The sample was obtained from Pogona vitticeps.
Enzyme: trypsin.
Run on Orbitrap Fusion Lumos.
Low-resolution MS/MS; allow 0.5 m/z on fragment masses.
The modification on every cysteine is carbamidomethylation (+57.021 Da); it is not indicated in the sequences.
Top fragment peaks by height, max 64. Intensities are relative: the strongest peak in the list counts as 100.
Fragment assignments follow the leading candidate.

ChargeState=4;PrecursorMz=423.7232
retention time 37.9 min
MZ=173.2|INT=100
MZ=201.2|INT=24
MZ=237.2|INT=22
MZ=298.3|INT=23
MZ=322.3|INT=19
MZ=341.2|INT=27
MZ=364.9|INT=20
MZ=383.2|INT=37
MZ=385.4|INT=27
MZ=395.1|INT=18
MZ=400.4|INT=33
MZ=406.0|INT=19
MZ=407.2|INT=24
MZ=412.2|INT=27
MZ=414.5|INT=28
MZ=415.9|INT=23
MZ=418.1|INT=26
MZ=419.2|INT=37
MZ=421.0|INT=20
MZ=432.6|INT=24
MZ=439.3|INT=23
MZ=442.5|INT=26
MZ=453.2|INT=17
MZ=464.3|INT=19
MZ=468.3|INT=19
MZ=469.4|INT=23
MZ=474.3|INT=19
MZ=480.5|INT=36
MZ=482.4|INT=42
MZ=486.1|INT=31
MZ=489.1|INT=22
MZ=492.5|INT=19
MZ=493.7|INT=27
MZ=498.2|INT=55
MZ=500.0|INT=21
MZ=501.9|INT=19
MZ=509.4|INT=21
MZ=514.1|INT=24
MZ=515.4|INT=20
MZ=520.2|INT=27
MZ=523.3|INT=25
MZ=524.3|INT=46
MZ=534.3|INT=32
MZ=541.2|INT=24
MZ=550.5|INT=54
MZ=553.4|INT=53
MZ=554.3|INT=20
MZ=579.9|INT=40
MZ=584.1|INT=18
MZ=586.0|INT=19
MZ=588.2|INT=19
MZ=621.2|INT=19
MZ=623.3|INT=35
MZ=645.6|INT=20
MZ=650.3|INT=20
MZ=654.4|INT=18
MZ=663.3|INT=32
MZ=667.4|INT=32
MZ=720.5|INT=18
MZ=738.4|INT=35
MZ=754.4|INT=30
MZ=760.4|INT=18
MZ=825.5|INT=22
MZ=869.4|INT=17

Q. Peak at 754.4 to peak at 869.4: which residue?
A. The gap is 115.0, which matches aspartate (D), residue mass 115.0.

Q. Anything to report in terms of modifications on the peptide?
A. No, nothing to report.

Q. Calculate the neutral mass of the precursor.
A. Using (m/z − 1.00728) × 4, the mass is 1690.864 Da.

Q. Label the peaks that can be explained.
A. 383.2: y3 | 482.4: y4 | 553.4: y5 | 667.4: y6 | 754.4: y7 | 869.4: y8 | 586.0: y11++ | 654.4: y12++ | 498.2: y14+++ | 201.2: b2 | 412.2: b8++ | 464.3: y4-H2O | 650.3: y6-NH3 | 173.2: a2 | 419.2: p-H2O++++ | 554.3: y5 isotope

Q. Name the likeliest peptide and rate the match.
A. TVAIHSDVDSNAVHVK (very high)

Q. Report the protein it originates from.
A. Propionyl-CoA carboxylase alpha chain, mitochondrial (PCCA, A0ABM5FZB9), residues 90 to 105.